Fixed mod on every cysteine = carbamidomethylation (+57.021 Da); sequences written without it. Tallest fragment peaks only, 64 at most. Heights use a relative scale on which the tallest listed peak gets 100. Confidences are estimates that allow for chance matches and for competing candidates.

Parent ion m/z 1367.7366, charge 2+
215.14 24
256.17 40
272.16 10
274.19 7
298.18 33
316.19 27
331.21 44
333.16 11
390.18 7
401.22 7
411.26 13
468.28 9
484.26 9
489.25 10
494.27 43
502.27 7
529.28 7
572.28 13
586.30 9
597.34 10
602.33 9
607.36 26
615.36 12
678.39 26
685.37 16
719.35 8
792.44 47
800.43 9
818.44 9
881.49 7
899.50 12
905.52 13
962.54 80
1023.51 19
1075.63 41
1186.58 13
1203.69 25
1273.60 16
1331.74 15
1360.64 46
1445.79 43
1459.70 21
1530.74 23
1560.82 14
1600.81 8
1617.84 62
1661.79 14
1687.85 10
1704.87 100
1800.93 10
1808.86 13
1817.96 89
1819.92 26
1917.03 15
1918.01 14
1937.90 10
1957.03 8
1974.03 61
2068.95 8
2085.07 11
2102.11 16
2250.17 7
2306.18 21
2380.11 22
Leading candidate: TITIGFQGVLSGDNQQLGLNALYGVR
Assignment confidence: very high, 99%
Molecular formula: C121H196N34O38
Error: +5.0 ppm
Precursor neutral mass: 2733.459 Da
Order taken from the database: T1-I2, G5-F6, V25-R26
Fragment annotation: 215.14 -> b2, 272.16 -> internal TIG, 274.19 -> y2, 298.18 -> b3-H2O, 316.19 -> b3, 331.21 -> y3, 333.16 -> internal GFQ, 390.18 -> internal GFQG, 411.26 -> b4-H2O, 468.28 -> b5-H2O, 494.27 -> y4, 607.36 -> y5, 615.36 -> b6-H2O, 678.39 -> y6, 792.44 -> y7, 800.43 -> b8-H2O, 818.44 -> b8, 899.50 -> b9-H2O, 905.52 -> y8, 962.54 -> y9, 1075.63 -> y10, 1203.69 -> y11, 1331.74 -> y12, 1445.79 -> y13, 1560.82 -> y14, 1600.81 -> y15-NH3, 1617.84 -> y15, 1687.85 -> y16-NH3, 1704.87 -> y16, 1800.93 -> y17-NH3, 1817.96 -> y17, 1917.03 -> y18, 1957.03 -> y19-NH3, 1974.03 -> y19, 2085.07 -> y20-NH3, 2102.11 -> y20, 2306.18 -> y22

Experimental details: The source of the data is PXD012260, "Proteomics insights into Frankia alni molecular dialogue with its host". Sample: Frankia alni ACN14a. Conditions of this sample: strain: ACN14a. The enzyme used for digestion was trypsin. MS instrument: Q Exactive.